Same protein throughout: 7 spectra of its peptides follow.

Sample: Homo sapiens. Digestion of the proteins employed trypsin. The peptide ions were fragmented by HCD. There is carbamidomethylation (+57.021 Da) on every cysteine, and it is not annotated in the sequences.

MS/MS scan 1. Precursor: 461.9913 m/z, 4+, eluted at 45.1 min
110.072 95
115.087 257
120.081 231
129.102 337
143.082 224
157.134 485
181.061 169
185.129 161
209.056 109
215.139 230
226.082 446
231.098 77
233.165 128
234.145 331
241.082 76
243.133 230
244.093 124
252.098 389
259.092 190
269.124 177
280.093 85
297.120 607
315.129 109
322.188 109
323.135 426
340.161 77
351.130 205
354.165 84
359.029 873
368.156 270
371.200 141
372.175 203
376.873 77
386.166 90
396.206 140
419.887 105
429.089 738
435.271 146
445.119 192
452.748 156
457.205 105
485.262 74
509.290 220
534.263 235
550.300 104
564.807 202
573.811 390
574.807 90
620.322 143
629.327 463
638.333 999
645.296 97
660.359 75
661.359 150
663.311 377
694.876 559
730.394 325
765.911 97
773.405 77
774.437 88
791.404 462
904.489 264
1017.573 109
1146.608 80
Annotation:
| m/z | ion |
|---|---|
| 234.145 | y2 |
| 371.200 | y3 |
| 534.263 | y4 |
| 663.311 | y5 |
| 791.404 | y6 |
| 396.206 | y6 2+ |
| 904.489 | y7 |
| 452.748 | y7 2+ |
| 1017.573 | y8 |
| 509.290 | y8 2+ |
| 1146.608 | y9 |
| 573.811 | y9 2+ |
| 638.333 | y10 2+ |
| 694.876 | y11 2+ |
| 730.394 | y12 2+ |
| 765.911 | y13 2+ |
| 244.093 | b2 |
| 315.129 | b3 |
| 386.166 | b4 |
| 457.205 | b5 |
| 129.102 | y1-H2O |
| 645.296 | y5-H2O |
| 564.807 | y9-H2O 2+ |
| 629.327 | y10-H2O 2+ |
| 226.082 | b2-H2O |
| 297.120 | b3-H2O |
| 368.156 | b4-H2O |
| 115.087 | int(AA-CO) |
| 143.082 | int(AA) |
| 157.134 | int(AL-CO) |
| 185.129 | int(AL) |
| 215.139 | int(LE-CO) |
| 231.098 | int(EE-CO) |
| 241.082 | int(EE-H2O) |
| 243.133 | int(LE) |
| 259.092 | int(EE) |
| 354.165 | int(LEE-H2O) |
| 372.175 | int(LEE) |
| 485.262 | int(LEEL) |
| 110.072 | imm. H |
Sequence: ENAAALEELLKEYHSK
Match confidence: 0.99

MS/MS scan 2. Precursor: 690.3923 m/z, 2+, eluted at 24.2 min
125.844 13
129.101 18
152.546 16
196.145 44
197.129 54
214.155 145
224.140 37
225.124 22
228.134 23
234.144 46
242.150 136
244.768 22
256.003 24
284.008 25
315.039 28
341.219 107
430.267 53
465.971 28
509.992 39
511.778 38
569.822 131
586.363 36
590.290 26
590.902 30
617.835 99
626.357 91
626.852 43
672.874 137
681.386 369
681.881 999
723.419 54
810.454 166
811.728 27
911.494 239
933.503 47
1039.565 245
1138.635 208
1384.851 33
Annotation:
| m/z | ion |
|---|---|
| 234.144 | y2 |
| 430.267 | y4 |
| 586.363 | y5 |
| 723.419 | y6 |
| 810.454 | y7 |
| 911.494 | y8 |
| 1039.565 | y9 |
| 1138.635 | y10 |
| 569.822 | y10 2+ |
| 626.357 | y11 2+ |
| 242.150 | b2 |
| 341.219 | b3 |
| 129.101 | y1-H2O |
| 511.778 | y9-NH3 2+ |
| 224.140 | b2-H2O |
| 225.124 | b2-NH3 |
| 933.503 | b8-NH3 |
| 214.155 | a2 |
| 681.386 | precursor-H2O 2+ |
| 681.881 | precursor-NH3 2+ |
| 197.129 | int(PV) |
| 228.134 | int(VQ) |
Sequence: QLVQTSHRPVSK
Match confidence: 0.99

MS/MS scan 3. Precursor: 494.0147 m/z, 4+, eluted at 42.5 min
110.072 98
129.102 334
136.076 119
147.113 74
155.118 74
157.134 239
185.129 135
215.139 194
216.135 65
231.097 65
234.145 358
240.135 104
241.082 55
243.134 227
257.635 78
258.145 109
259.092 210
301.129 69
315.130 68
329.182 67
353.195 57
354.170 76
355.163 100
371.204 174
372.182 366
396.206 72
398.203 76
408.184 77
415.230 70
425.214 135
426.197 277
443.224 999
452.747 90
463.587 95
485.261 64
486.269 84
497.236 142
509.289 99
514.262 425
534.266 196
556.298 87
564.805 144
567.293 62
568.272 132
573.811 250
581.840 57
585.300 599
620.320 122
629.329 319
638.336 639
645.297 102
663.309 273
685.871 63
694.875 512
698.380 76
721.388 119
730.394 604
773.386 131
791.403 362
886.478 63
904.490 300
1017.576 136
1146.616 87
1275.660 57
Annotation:
| m/z | ion |
|---|---|
| 147.113 | y1 |
| 234.145 | y2 |
| 371.204 | y3 |
| 534.266 | y4 |
| 663.309 | y5 |
| 791.403 | y6 |
| 396.206 | y6 2+ |
| 904.490 | y7 |
| 452.747 | y7 2+ |
| 1017.576 | y8 |
| 509.289 | y8 2+ |
| 1146.616 | y9 |
| 573.811 | y9 2+ |
| 1275.660 | y10 |
| 638.336 | y10 2+ |
| 694.875 | y11 2+ |
| 463.587 | y11 3+ |
| 730.394 | y12 2+ |
| 258.145 | b2 |
| 443.224 | b4 |
| 514.262 | b5 |
| 257.635 | b5 2+ |
| 585.300 | b6 |
| 698.380 | b7 |
| 129.102 | y1-H2O |
| 216.135 | y2-H2O |
| 353.195 | y3-H2O |
| 645.297 | y5-H2O |
| 773.386 | y6-H2O |
| 886.478 | y7-H2O |
| 564.805 | y9-H2O 2+ |
| 629.329 | y10-H2O 2+ |
| 685.871 | y11-H2O 2+ |
| 721.388 | y12-H2O 2+ |
| 240.135 | b2-H2O |
| 355.163 | b3-NH3 |
| 425.214 | b4-H2O |
| 426.197 | b4-NH3 |
| 497.236 | b5-NH3 |
| 567.293 | b6-H2O |
| 568.272 | b6-NH3 |
| 415.230 | a4 |
| 486.269 | a5 |
| 157.134 | int(AL-CO) |
| 185.129 | int(AL) |
| 215.139 | int(LE-CO) |
| 231.097 | int(EE-CO) |
| 241.082 | int(EE-H2O) |
| 243.134 | int(LE) |
| 259.092 | int(EE) |
| 301.129 | int(YH) |
| 315.130 | int(ENA) |
| 485.261 | int(LEEL) |
| 110.072 | imm. H |
| 136.076 | imm. Y |
Sequence: KENAAALEELLKEYHSK
Match confidence: 0.99

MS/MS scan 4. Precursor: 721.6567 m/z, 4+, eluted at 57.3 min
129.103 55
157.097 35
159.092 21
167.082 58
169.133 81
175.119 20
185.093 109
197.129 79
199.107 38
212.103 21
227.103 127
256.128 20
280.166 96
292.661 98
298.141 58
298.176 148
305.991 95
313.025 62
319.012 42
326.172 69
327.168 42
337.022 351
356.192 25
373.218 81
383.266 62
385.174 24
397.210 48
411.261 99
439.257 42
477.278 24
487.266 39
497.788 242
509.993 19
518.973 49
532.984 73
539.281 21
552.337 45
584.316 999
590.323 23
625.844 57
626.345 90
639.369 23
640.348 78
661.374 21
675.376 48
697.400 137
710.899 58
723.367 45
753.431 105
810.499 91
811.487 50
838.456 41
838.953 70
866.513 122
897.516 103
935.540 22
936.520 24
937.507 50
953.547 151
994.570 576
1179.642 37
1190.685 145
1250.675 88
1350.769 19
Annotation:
| m/z | ion |
|---|---|
| 175.119 | y1 |
| 373.218 | y3 |
| 487.266 | y4 |
| 584.316 | y5 |
| 292.661 | y5 2+ |
| 697.400 | y6 |
| 897.516 | y8 |
| 994.570 | y9 |
| 497.788 | y9 2+ |
| 1190.685 | y11 |
| 640.348 | b5 |
| 753.431 | b6 |
| 866.513 | b7 |
| 953.547 | b8 |
| 477.278 | b8 2+ |
| 1179.642 | b10 |
| 590.323 | b10 2+ |
| 1250.675 | b11 |
| 625.844 | b11 2+ |
| 675.376 | b12 2+ |
| 710.899 | b13 2+ |
| 356.192 | y3-NH3 |
| 935.540 | b8-H2O |
| 936.520 | b8-NH3 |
| 838.456 | b16-H2O 2+ |
| 838.953 | b16-NH3 2+ |
| 157.097 | int(SP-CO) |
| 167.082 | int(SP-H2O) |
| 169.133 | int(PV-CO) |
| 185.093 | int(SP) |
| 197.129 | int(PV) |
| 199.107 | int(TP) |
| 212.103 | int(PN) |
| 227.103 | int(PE) |
| 280.166 | int(LSP-H2O) |
| 298.141 | int(PEA) |
| 298.176 | int(LSP) |
| 326.172 | int(PEV) |
| 385.174 | int(SPEA) |
| 397.210 | int(PEAV) |
| 411.261 | int(LLSP) |
| 439.257 | int(PEVL) |
| 539.281 | int(PEAVAA) |
| 552.337 | int(PEVLL) |
| 639.369 | int(PEVLLS) |
| 159.092 | imm. W |
Sequence: KWPEVLLSPEAVAATTPVPSLLPNPTR
Match confidence: 0.99

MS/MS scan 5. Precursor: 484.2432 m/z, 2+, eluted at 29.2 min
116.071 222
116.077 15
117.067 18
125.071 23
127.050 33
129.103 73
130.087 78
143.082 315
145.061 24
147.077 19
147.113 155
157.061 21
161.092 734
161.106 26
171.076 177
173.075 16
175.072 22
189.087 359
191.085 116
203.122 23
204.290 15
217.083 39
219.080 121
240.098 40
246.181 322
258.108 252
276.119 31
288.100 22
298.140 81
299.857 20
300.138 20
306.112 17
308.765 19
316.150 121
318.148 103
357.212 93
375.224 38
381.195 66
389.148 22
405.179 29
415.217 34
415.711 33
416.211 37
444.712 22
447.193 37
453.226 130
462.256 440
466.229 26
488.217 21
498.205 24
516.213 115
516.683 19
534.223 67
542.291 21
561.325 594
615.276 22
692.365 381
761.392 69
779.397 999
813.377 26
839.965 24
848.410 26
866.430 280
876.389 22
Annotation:
| m/z | ion |
|---|---|
| 147.113 | y1 |
| 246.181 | y2 |
| 375.224 | y3 |
| 462.256 | y4 |
| 561.325 | y5 |
| 692.365 | y6 |
| 779.397 | y7 |
| 866.430 | y8 |
| 189.087 | b2 |
| 276.119 | b3 |
| 129.103 | y1-H2O |
| 130.087 | y1-NH3 |
| 357.212 | y3-H2O |
| 761.392 | y7-H2O |
| 381.195 | y7-H2O 2+ |
| 171.076 | b2-H2O |
| 258.108 | b3-H2O |
| 389.148 | b4-H2O |
| 488.217 | b5-H2O |
| 161.092 | a2 |
| 147.077 | int(SS-CO) |
| 157.061 | int(SS-H2O) |
| 175.072 | int(SS) |
| 191.085 | int(SM-CO) |
| 217.083 | int(SE) |
| 219.080 | int(SM) |
| 288.100 | int(SSM-H2O) |
| 298.140 | int(VSE-H2O) |
| 300.138 | int(SMV-H2O) |
| 306.112 | int(SSM) |
| 316.150 | int(VSE) |
| 318.148 | int(SMV) |
| 405.179 | int(SSMV) |
| 415.217 | int(VSEV) |
| 447.193 | int(MVSE) |
Sequence: TSSMVSEVK
Match confidence: 0.99

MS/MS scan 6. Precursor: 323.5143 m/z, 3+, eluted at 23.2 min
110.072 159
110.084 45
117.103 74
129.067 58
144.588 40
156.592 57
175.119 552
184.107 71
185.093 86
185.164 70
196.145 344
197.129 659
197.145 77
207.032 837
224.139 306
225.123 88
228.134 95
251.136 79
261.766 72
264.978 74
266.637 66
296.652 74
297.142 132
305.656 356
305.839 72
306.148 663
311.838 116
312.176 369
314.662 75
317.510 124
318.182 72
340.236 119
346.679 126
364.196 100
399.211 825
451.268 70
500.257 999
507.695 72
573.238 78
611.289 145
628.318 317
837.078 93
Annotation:
| m/z | ion |
|---|---|
| 175.119 | y1 |
| 312.176 | y2 |
| 156.592 | y2 2+ |
| 399.211 | y3 |
| 500.257 | y4 |
| 628.318 | y5 |
| 314.662 | y5 2+ |
| 364.196 | y6 2+ |
| 611.289 | y5-NH3 |
| 305.656 | y5-H2O 2+ |
| 306.148 | y5-NH3 2+ |
| 224.139 | b2-H2O |
| 225.123 | b2-NH3 |
| 451.268 | b4-H2O |
| 317.510 | precursor-H2O 3+ |
| 228.134 | int(VQ) |
| 110.072 | imm. H |
Sequence: QLVQTSHR
Match confidence: 0.99

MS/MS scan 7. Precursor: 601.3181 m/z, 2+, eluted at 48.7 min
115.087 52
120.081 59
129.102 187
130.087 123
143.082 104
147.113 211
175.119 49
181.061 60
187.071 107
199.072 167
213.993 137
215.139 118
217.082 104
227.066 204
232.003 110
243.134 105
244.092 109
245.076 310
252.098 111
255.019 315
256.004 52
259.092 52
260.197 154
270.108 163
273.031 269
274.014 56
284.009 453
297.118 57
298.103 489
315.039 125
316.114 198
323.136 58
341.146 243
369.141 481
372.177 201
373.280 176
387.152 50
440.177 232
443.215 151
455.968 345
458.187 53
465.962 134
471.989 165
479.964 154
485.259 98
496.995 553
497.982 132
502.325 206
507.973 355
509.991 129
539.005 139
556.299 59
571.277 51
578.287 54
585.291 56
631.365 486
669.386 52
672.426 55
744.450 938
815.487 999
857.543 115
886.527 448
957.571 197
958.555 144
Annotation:
| m/z | ion |
|---|---|
| 147.113 | y1 |
| 260.197 | y2 |
| 373.280 | y3 |
| 502.325 | y4 |
| 631.365 | y5 |
| 744.450 | y6 |
| 815.487 | y7 |
| 886.527 | y8 |
| 957.571 | y9 |
| 245.076 | b2 |
| 316.114 | b3 |
| 387.152 | b4 |
| 458.187 | b5 |
| 571.277 | b6 |
| 129.102 | y1-H2O |
| 130.087 | y1-NH3 |
| 227.066 | b2-H2O |
| 298.103 | b3-H2O |
| 369.141 | b4-H2O |
| 440.177 | b5-H2O |
| 217.082 | a2 |
| 115.087 | int(AA-CO) |
| 143.082 | int(AA) |
| 187.071 | int(N(deam)A) |
| 215.139 | int(LE-CO) |
| 243.134 | int(LE) |
| 259.092 | int(EE) |
| 372.177 | int(LEE) |
| 443.215 | int(ALEE) |
| 485.259 | int(LEEL) |
Sequence: EN(deam)AAALEELLK
Match confidence: 0.99

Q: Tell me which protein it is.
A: Tumor necrosis factor receptor superfamily member 19L (RELT, Q969Z4).

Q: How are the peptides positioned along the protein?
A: KENAAALEELLKEYHSK (235-251), ENAAALEELLK (236-246), ENAAALEELLKEYHSK (236-251), QLVQTSHR (252-259), QLVQTSHRPVSK (252-263), KWPEVLLSPEAVAATTPVPSLLPNPTR (302-328), TSSMVSEVK (360-368).

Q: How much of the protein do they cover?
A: 65 of 430 residues, which is 15%.